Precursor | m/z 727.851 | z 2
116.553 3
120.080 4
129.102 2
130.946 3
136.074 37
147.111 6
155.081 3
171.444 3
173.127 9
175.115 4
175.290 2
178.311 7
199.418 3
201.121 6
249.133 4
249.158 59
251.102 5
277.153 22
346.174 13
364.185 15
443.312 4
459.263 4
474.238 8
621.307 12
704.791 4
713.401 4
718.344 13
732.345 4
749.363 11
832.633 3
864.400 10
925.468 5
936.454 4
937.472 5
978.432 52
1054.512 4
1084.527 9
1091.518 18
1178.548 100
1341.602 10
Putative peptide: LYSINDQFC(+125.05)VK
Confidence: 0.99
Competing matches: none
Modified residues: N-ethylmaleimide on C9
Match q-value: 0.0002
Precursor neutral mass: 1453.687 Da
Fragment ions: Imm-F (120.080); y1-H2O (129.102); Imm-Y (136.074); y1 (147.111); int. SI-CO (173.127); int. SI (201.121); a2 (249.158); int. YS (251.102); b2 (277.153); b3-H2O (346.174); b3 (364.185); b4-H2O (459.263); y3 (474.238); y4 (621.307); y5-NH3 (732.345); y5 (749.363); y6 (864.400); y7 (978.432); y8 (1091.518); y9 (1178.548); y10 (1341.602)

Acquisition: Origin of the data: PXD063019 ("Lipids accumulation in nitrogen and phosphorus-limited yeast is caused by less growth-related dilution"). The study's record names Yarrowia lipolytica and Rhodotorula toruloides. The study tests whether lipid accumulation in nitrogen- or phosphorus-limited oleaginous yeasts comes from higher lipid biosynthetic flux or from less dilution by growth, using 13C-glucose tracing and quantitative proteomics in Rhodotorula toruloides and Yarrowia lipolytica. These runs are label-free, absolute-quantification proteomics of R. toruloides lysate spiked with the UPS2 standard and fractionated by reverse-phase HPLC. Recorded for this sample: strain: IFO0880; material: cells; method: label-free data-dependent acquisition, Orbitrap Fusion Lumos. Peptides were produced with trypsin as the protease. How were the ions fragmented? By HCD.